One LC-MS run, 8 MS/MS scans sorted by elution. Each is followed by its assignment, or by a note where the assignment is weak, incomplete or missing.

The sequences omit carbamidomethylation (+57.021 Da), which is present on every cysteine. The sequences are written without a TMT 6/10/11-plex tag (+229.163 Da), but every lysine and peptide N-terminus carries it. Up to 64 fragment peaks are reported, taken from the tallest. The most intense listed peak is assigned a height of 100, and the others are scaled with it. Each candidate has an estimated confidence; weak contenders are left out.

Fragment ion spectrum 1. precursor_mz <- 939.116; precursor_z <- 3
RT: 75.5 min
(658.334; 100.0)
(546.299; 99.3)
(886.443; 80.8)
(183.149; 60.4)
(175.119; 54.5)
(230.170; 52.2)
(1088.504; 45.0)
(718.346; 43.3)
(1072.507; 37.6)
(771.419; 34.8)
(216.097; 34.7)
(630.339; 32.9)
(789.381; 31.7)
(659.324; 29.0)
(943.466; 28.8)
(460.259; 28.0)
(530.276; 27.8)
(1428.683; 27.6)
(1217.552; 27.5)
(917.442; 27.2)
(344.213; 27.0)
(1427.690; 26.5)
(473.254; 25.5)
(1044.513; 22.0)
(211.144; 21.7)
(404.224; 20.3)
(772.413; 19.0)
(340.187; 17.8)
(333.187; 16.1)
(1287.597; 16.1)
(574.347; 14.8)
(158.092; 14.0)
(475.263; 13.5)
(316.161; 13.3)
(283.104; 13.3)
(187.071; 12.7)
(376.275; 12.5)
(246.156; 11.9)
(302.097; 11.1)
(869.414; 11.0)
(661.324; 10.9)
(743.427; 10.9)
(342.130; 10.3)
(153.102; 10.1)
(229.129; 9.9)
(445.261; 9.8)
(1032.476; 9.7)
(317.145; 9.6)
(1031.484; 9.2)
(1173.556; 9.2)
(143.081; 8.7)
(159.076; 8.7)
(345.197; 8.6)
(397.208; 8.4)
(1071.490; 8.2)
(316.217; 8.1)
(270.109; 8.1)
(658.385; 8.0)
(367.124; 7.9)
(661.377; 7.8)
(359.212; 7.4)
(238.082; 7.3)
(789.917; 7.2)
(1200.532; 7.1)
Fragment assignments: 143.08 -> internal-AA, 158.09 -> y1-17, 159.08 -> internal-AS, 175.12 -> y1, 183.15 -> internal-PI-28, 187.07 -> internal-EG, 211.14 -> internal-PI, 216.10 -> internal-TN, 229.13 -> y2-17, 230.17 -> whole tag, 246.16 -> y2, 302.10 -> internal-N(deam)GE, 316.16 -> y3-17, 316.22 -> a1, 317.15 -> internal-TNT, 333.19 -> y3, 340.19 -> internal-PIE, 344.21 -> b1, 397.21 -> internal-PIEG, 404.22 -> y4, 445.26 -> a2, 473.25 -> b2, 475.26 -> y5, 530.28 -> b3, 546.30 -> y6, 630.34 -> a4, 658.33 -> b4, 661.32 -> y7, 718.35 -> y8, 743.43 -> a5, 771.42 -> b5, 789.38 -> y9, 869.41 -> b6-17, 886.44 -> b6, 917.44 -> y10, 943.47 -> b7, 1031.48 -> y11, 1044.51 -> a8, 1072.51 -> b8, 1088.50 -> y12, 1173.56 -> b9, 1200.53 -> y13-17, 1217.55 -> y13, 1287.60 -> b10, 1427.69 -> y15, 1428.68 -> y15+i
Match: NEGQLN(deam)GETNTPIEGNQAGDAAASAR
Match confidence: high, 99%
Chemical formula: C110[13C]4H184N35[15N]O47; Theoretical neutral mass: 2814.3219 Da; Bond coverage: 24 of 25; Protein match: Protein SON (SON, P18583)

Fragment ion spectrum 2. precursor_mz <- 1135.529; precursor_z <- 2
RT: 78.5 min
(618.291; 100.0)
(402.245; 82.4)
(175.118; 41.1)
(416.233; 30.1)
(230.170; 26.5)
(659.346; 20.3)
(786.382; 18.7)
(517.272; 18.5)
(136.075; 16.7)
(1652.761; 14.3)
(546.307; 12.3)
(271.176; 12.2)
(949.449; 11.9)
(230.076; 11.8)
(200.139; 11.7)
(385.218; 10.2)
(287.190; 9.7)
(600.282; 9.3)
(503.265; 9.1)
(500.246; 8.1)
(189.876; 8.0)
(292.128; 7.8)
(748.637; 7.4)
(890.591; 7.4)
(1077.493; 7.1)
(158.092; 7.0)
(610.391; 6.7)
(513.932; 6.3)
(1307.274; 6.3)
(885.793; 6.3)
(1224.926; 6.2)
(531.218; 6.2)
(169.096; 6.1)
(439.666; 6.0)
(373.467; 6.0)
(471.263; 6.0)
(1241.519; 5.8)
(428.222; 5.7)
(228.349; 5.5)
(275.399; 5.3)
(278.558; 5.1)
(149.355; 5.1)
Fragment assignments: 136.08 -> imm. Y, 158.09 -> y1-17, 169.10 -> internal-PA, 175.12 -> y1, 230.08 -> internal-N(deam)N, 230.17 -> whole tag, 271.18 -> y2-17, 287.19 -> b1, 292.13 -> internal-YQ, 385.22 -> y3-17, 402.25 -> y3, 416.23 -> b2, 500.25 -> y4-17, 503.27 -> b3, 517.27 -> y4, 600.28 -> b4-18, 618.29 -> b4, 659.35 -> y6, 786.38 -> b6, 949.45 -> b7, 1077.49 -> b8, 1652.76 -> y14
Match: GESDPAYQQYQDAAN(deam)NLR
Match confidence: high, 99%
Chemical formula: C93[13C]4H145N26[15N]O36; Theoretical neutral mass: 2269.0450 Da; Bond coverage: 11 of 17; Protein match: Protein disulfide-isomerase A4 (PDIA4, P13667)

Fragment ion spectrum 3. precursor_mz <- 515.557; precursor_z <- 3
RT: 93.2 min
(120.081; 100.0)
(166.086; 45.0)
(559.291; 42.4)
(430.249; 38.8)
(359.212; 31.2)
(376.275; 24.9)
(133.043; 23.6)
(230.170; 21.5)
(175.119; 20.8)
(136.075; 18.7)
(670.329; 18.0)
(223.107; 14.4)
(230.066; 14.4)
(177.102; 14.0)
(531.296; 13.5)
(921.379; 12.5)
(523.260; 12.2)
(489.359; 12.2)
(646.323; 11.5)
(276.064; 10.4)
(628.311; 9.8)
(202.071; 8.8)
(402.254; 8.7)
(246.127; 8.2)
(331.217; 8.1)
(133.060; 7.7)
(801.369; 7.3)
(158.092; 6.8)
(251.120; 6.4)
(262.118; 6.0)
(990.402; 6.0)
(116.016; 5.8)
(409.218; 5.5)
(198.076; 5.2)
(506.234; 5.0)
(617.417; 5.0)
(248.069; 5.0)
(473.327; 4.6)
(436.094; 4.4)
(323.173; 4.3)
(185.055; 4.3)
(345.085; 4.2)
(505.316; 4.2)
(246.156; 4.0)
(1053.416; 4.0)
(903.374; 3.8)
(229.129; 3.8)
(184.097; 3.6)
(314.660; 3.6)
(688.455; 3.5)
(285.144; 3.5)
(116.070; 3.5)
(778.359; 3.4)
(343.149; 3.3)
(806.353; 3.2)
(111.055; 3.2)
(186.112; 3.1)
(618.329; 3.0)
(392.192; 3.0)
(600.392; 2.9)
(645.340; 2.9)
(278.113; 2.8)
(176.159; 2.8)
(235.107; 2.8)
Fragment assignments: 120.08 -> imm. F, 133.04 -> imm. C(cam), 166.09 -> y1, 223.11 -> y2, 230.17 -> whole tag, 248.07 -> internal-SC, 276.06 -> internal-CD, 331.22 -> a1, 359.21 -> b1, 402.25 -> a2, 430.25 -> b2, 436.09 -> internal-CDC, 531.30 -> a3, 559.29 -> b3, 618.33 -> a4, 628.31 -> b4-18, 646.32 -> b4, 778.36 -> a5, 806.35 -> b5, 903.37 -> b6-18, 921.38 -> b6
Match: EAESCDCLQGF
Match confidence: high, 99%
Chemical formula: C60[13C]4H98N15[15N]O24S2; Theoretical neutral mass: 1543.6486 Da; Bond coverage: 8 of 10

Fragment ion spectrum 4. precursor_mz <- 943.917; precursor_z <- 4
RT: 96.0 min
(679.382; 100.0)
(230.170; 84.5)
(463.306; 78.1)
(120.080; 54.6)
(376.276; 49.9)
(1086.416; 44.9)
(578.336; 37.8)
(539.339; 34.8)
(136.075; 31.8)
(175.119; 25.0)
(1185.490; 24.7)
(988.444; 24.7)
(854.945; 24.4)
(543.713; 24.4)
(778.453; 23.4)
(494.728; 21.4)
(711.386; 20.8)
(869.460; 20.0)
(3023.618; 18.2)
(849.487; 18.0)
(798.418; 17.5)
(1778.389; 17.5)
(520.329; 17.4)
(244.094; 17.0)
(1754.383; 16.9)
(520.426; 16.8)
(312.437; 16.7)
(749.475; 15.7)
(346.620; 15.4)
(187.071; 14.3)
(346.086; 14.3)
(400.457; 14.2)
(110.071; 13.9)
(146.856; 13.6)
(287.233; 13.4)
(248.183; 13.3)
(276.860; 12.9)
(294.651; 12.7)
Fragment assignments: 120.08 -> imm. F, 187.07 -> internal-GE, 230.17 -> whole tag, 244.09 -> internal-NE, 376.28 -> y1, 463.31 -> y2, 578.34 -> y3, 679.38 -> y4, 778.45 -> y5, 849.49 -> y6, 988.44 -> b7-98, 1086.42 -> b7, 1185.49 -> b8
Match: T(ph)TSEDNEVFGEADANQNN(deam)GTSSQDTAVTDSK picked at isotope +1
Match confidence: low, 50%
Alternatives: T(ph)TSEDNEVFGEADAN(deam)QNNGTSSQDTAVTDSK picked at isotope +1 (very low, 10%); T(ph)TSEDNEVFGEADANQN(deam)NGTSSQDTAVTDSK picked at isotope +1 (very low, 10%); TTS(ph)EDNEVFGEADANQNNGTSSQDTAVTDSK picked at isotope +2 (very low, 10%)

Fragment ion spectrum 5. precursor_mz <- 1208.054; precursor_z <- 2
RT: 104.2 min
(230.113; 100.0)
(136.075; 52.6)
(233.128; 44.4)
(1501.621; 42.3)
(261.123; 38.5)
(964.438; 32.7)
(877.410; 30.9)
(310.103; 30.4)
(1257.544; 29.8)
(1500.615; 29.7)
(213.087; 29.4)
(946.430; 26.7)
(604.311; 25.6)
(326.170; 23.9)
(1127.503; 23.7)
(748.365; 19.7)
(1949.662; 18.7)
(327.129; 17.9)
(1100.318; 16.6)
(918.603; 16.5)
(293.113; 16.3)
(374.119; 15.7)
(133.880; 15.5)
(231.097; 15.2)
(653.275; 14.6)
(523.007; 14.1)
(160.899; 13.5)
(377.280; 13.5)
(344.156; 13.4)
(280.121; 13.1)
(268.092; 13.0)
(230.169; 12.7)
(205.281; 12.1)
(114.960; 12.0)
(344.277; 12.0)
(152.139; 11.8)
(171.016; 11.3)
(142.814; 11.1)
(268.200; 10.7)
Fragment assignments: 136.08 -> imm. Y, 213.09 -> y2-17, 230.11 -> y2, 230.17 -> whole tag, 231.10 -> internal-TE, 233.13 -> internal-PY-28, 261.12 -> internal-PY, 293.11 -> internal-YE, 327.13 -> y3-17, 344.16 -> y3, 374.12 -> internal-EED, 604.31 -> b4, 748.37 -> b6, 877.41 -> b7, 946.43 -> b8-18, 964.44 -> b8, 1127.50 -> b9, 1500.62 -> b12, 1501.62 -> b12+i
Match: GSTEGSESYEEDPYLVVNPN
Match confidence: fairly high, 90%
Chemical formula: C101[13C]4H156N23[15N]O41; Theoretical neutral mass: 2414.0964 Da; Bond coverage: 8 of 19; Protein match: DNA replication licensing factor MCM6 (MCM6, Q14566)

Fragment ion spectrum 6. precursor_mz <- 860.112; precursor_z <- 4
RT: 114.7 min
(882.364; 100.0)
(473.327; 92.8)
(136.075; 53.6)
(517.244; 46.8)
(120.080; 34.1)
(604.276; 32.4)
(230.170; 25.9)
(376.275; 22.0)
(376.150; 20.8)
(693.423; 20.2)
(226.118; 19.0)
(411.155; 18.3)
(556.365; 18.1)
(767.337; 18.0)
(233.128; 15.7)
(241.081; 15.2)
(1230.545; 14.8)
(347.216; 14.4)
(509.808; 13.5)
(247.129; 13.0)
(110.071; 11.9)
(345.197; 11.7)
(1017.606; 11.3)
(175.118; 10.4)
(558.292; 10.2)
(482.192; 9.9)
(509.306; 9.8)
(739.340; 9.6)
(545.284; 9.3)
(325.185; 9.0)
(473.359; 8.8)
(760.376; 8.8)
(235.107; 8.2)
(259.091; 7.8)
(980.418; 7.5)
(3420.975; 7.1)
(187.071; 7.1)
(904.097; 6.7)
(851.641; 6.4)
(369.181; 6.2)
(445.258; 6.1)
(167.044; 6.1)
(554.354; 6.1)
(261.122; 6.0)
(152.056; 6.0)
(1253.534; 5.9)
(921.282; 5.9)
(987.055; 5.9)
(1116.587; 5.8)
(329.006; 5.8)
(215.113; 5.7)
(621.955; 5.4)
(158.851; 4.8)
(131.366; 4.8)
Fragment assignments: 110.07 -> imm. H, 120.08 -> imm. F, 136.08 -> imm. Y, 226.12 -> internal-PQ, 230.17 -> whole tag, 235.11 -> internal-FS, 241.08 -> internal-EE-18, 259.09 -> internal-EE, 325.19 -> internal-PQV, 345.20 -> b1, 347.22 -> y4-98(2+), 376.15 -> internal-YDP, 376.28 -> y1, 473.33 -> y2, 509.31 -> y7-98(2+), 509.81 -> y7-98(2+)+i, 517.24 -> b3, 556.37 -> y3-98, 558.29 -> y7(2+), 604.28 -> b4, 693.42 -> y4-98, 739.34 -> a5, 767.34 -> b5, 882.36 -> b6, 1017.61 -> y7-98
Match: DGDSYDPY(ph)DFSDTEEEM(ox)PQVHT(ph)PK picked at isotope +1
Match confidence: low, 40%
Alternatives: DGDSYDPYDFS(ph)DTEEEM(ox)PQVHT(ph)PK picked at isotope +1 (very low, 30%); DGDSYDPYDFSDT(ph)EEEM(ox)PQVHT(ph)PK picked at isotope +1 (very low, 20%)
The peaks do not settle the modification site.
Protein match: DNA replication licensing factor MCM3 (MCM3, P25205)

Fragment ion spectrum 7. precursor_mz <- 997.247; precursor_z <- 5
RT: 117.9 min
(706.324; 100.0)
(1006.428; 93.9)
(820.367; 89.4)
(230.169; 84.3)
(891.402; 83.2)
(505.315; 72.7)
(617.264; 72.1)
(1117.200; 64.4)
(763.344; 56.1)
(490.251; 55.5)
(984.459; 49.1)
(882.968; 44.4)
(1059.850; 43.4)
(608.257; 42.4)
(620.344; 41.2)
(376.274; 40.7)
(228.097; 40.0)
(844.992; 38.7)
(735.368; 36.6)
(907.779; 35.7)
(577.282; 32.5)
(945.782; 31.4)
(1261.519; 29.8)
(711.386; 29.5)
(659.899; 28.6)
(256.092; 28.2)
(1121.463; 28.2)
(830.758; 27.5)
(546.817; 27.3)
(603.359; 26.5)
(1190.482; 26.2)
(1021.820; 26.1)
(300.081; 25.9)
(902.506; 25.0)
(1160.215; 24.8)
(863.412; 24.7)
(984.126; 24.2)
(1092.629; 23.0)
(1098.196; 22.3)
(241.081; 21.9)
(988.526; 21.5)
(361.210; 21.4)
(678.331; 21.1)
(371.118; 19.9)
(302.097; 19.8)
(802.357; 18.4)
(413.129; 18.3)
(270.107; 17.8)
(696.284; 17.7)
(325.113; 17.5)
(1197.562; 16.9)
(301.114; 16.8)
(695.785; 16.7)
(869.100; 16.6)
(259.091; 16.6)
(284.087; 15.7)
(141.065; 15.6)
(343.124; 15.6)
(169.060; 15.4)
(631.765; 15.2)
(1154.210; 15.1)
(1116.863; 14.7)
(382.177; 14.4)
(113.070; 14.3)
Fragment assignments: 230.17 -> whole tag, 301.11 -> internal-GGAD, 302.10 -> internal-ADD, 376.27 -> y1, 505.32 -> y2, 546.82 -> y5(2+), 603.36 -> y6(2+), 620.34 -> y3, 659.90 -> y7(2+), 711.39 -> y14(3+), 735.37 -> y4, 830.76 -> y17(3+), 844.99 -> y10(2+), 869.10 -> y18(3+), 902.51 -> y11(2+), 945.78 -> y20(3+), 984.13 -> y21(3+), 984.46 -> y21(3+)+i, 988.53 -> y13(2+), 1021.82 -> y22(3+), 1092.63 -> y5, 1116.86 -> y25(3+), 1117.20 -> y25(3+)+i
Match: M(ox)ES(ph)EGGADDSAEEGDLLDDDDNEDRGDDQLELIKDDEK picked at isotope +1
Match confidence: medium, 80%
Alternatives: M(ox)ES(ph)EGGADDSAEEGDLLDDDDN(deam)EDRGDDQLELIKDDEK (very low, 5%)
Either deamidation, or the instrument picked a heavier isotope.
Protein match: Heterogeneous nuclear ribonucleoproteins C1/C2 (HNRNPC, P07910)

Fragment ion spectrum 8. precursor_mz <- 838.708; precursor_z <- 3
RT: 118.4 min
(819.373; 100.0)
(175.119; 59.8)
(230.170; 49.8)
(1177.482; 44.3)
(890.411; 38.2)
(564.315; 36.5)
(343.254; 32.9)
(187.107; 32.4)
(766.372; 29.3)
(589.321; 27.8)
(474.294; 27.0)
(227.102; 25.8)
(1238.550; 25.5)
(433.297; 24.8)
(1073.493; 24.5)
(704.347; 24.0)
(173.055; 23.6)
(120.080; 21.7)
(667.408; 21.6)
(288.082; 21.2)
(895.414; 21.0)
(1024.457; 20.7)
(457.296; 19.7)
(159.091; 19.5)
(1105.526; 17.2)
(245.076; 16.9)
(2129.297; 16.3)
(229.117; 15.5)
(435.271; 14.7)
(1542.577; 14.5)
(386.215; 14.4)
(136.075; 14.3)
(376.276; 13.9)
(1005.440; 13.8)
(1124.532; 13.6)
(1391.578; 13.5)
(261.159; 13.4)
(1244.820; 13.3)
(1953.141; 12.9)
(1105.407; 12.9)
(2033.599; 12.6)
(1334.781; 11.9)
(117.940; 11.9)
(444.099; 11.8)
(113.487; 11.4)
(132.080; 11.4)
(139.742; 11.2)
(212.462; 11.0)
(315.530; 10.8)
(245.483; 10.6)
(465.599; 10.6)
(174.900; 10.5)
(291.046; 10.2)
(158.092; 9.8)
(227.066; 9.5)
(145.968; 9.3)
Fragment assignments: 120.08 -> imm. F, 158.09 -> y1-17, 173.06 -> internal-N(deam)G, 175.12 -> y1, 227.07 -> internal-DE-18, 229.12 -> internal-VE, 230.17 -> whole tag, 245.08 -> internal-DE, 261.16 -> internal-FL, 288.08 -> internal-N(deam)GD, 343.25 -> b1, 435.27 -> y3, 474.29 -> b2, 564.32 -> y4, 589.32 -> b3, 704.35 -> b4, 766.37 -> y6, 819.37 -> b5, 890.41 -> b6, 895.41 -> y7, 1005.44 -> b7, 1024.46 -> y8, 1177.48 -> b9, 1238.55 -> y10, 1391.58 -> b11
Match: LMDDDAN(deam)GDVDVEESDEFLR
Match confidence: high, 99%
Chemical formula: C101[13C]4H161N24[15N]O44S; Theoretical neutral mass: 2513.0954 Da; Bond coverage: 16 of 19; Protein match: Stromal interaction molecule 1 (STIM1, Q13586)

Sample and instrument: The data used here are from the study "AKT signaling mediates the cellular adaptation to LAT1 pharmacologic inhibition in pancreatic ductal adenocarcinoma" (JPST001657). The sample was taken from Homo sapiens. Experimental condition: strain: MIA PaCa-2; material: cells. The digest was prepared with trypsin. The instrument in this experiment was Q Exactive.